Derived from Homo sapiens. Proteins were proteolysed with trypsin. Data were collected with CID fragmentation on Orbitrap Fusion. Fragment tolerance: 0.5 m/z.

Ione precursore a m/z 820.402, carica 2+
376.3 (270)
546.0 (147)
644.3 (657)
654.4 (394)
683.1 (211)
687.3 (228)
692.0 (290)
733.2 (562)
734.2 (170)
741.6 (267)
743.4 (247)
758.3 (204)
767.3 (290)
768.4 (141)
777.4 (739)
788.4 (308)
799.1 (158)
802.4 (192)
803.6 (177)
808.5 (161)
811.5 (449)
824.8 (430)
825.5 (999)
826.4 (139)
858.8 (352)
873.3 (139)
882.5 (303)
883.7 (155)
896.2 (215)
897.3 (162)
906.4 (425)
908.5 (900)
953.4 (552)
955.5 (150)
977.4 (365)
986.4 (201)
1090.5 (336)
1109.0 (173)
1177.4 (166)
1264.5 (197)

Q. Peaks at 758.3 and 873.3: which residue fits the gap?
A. The residue matching the gap of 115.0 is aspartate (D), residue mass 115.0.

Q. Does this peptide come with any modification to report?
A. Reportable modification: yes; a TMT 6/10/11-plex tag on K11.

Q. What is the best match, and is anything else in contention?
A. WAEYHADIYDK[TMT6plex]
Certainty: high, 99%

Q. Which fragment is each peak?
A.
ion	m/z
y6	953.4
parent-H2O^2	811.5
y3	654.4
y7	1090.5
y5	882.5
y4	767.3
y9^2	692.0
y1	376.3
b5	687.3
b6	758.3
b8	986.4
b10	1264.5
y7^2	546.0
y4 13C	768.4
b7	873.3

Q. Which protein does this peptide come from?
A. 14 kDa phosphohistidine phosphatase (PHPT1, Q9NRX4), residues 49 to 59.

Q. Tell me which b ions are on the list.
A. b5, b6, b7, b8 and b10.